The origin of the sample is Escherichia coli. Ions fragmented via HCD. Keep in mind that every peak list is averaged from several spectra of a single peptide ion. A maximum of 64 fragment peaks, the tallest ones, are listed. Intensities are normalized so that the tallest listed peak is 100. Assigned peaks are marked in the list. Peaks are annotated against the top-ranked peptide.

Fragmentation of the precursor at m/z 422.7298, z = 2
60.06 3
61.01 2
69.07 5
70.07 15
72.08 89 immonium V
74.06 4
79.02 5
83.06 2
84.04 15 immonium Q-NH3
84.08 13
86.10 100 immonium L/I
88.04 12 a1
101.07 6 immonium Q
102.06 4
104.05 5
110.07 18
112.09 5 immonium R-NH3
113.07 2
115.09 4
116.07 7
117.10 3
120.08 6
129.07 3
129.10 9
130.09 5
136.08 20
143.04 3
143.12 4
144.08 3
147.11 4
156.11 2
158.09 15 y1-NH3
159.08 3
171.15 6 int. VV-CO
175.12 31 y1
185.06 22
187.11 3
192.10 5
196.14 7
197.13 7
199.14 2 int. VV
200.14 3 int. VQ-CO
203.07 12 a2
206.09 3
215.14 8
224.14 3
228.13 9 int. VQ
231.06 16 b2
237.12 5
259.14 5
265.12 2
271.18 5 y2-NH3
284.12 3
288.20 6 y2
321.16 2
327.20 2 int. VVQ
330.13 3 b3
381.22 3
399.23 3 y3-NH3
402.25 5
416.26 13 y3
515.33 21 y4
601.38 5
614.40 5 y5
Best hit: DDVVQLR (0.99)
Elemental formula: C35H61N11O13
Monoisotopic mass: 843.4450 Da
Matched intensity: 61%
Bond coverage: 5 of 6
Protein's organism: Escherichia coli
Stretches of unproven order: none